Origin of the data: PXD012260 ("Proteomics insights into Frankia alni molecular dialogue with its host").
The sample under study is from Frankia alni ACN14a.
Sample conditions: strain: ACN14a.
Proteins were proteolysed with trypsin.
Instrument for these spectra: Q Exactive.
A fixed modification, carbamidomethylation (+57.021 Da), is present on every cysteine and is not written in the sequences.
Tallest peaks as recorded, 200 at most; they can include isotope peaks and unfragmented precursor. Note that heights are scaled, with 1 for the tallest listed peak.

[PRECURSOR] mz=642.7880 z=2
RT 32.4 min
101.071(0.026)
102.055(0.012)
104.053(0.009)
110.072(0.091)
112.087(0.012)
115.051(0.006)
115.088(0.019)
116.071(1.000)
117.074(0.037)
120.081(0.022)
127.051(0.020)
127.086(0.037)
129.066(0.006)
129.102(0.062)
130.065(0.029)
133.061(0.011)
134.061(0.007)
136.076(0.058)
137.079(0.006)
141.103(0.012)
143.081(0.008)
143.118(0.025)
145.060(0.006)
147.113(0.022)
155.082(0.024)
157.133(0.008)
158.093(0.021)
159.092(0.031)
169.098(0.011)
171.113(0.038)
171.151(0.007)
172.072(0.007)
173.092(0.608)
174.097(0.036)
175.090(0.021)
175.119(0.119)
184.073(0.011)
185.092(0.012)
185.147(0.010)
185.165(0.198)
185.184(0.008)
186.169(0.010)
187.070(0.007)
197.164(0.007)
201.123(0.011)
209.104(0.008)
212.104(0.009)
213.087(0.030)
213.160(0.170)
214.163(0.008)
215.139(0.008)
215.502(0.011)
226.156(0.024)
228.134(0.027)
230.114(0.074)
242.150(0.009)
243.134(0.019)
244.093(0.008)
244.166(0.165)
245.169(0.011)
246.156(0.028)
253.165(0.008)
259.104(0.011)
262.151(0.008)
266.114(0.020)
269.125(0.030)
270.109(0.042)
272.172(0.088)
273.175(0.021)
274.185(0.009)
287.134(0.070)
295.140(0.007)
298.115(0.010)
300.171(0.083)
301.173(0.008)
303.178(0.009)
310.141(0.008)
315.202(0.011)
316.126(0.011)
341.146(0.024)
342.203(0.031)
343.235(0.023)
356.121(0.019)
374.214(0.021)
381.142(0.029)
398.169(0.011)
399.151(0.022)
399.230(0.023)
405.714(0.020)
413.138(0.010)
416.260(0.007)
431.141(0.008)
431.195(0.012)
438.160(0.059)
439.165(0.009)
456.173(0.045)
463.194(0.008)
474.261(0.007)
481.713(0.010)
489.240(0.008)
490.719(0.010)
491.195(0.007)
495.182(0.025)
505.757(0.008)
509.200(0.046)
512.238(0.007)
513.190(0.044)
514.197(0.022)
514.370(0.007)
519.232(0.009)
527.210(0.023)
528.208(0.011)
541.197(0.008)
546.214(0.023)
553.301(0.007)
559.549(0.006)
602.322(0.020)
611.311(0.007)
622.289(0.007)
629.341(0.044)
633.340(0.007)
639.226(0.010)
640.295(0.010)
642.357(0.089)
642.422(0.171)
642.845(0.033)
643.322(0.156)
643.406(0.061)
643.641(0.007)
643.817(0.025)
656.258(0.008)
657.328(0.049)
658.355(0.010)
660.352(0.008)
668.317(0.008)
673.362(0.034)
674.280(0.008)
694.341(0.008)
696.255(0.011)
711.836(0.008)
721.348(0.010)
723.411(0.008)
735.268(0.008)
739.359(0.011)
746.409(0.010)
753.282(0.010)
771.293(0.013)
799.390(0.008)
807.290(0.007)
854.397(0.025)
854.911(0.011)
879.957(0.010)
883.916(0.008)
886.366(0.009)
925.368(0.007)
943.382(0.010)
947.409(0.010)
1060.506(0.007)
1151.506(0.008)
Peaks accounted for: y1 116.071, y2 173.092, a2 185.165, b2 213.160, y3 230.114, y4 287.134, internal PDGAD 456.173, internal GPD 270.109, y1 isotope 117.074, y2 isotope 174.097, b3 342.203, internal PD 213.087, y4-H2O 269.125, internal GA-CO 101.071, b9 854.397, internal PDGA 341.146, y2-H2O 155.082, b4 399.230, y7 546.214, internal EGPD 399.151, internal GS-H2O 127.051, internal LE 243.134, y10-H2O 771.293, immonium E 102.055, y6 431.195, internal PD-CO 185.092, internal GSGG 259.104, b8 739.359, a2 isotope 186.169, y12 943.382, b8-H2O 721.348, y11 886.366, y3-H2O 212.104, y9 674.280, b2 isotope 214.163, y9-H2O 656.258, b14-H2O 1151.506, internal LE-CO 215.139, internal DGA 244.093, b7 668.317, internal EG 187.070, y12-H2O 925.368, internal GGG 172.072, b6 611.311, internal GG 115.051, internal GS 145.060, internal GA 129.066
Top hit: VLEGPDGADGSGGGP (99%)
Modifications: none; Mass error: -1.2 ppm; Bonds covered: 11 of 14; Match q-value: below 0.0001; From protein: 4-diphosphocytidyl-2-C-methyl-D-erythritol kinase (ispE, Q0RCC7); Residues: 344-358; Taxon: Frankia alni; Order taken from the database: V1-L2, P5-D6, G10-S11